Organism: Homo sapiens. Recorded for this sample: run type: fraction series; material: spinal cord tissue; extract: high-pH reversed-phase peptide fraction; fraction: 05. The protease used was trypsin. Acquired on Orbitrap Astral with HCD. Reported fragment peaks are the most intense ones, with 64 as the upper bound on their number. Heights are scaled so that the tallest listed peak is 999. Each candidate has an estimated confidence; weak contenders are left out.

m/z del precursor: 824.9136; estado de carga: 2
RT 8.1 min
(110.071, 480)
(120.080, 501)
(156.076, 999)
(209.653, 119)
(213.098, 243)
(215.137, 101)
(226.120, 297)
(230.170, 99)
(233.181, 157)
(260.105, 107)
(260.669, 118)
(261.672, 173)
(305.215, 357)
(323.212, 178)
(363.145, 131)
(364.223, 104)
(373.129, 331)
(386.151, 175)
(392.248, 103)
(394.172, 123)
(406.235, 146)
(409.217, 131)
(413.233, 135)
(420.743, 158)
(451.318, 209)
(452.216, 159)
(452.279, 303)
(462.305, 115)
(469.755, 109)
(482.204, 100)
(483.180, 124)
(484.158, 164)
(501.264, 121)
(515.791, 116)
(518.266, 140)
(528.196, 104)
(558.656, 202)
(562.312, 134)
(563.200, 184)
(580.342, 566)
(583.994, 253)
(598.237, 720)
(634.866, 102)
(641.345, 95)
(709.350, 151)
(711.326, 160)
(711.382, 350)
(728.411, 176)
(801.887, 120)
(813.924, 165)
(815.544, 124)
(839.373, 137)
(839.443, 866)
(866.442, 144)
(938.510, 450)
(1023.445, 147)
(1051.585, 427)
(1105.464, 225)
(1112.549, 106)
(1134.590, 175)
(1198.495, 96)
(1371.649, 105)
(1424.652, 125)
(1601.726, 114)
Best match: [+304.2071]-FQMQVLPQC[+57.0215]GH (99%)
PTMs: a TMTpro tag on the N-terminus and carbamidomethylation on C9
Bonds covered: 9 of 10
Protein: Protein phosphatase methylesterase 1 (PPME1, Q9Y570)
Location: 339-349
Taxon: Homo sapiens
Measured neutral mass: 1647.813 Da
Cleavage: one end was not made by the enzyme
Residues whose order the peaks leave open: P7-Q8
Matched peaks: H immonium at 110.071; F immonium at 120.080; y1 at 156.076; y2 at 213.098; internal-PQ at 226.120; internal-QM at 260.105; intact tag at 305.215; y3 at 373.129; internal-PQC[+57.0215] at 386.151; b1 at 452.279; y4-18 at 483.180; y4-17 at 484.158; b2 at 580.342; y5 at 598.237; y6 at 711.326; b3 at 711.382; b4 at 839.443; b5 at 938.510; b6 at 1051.585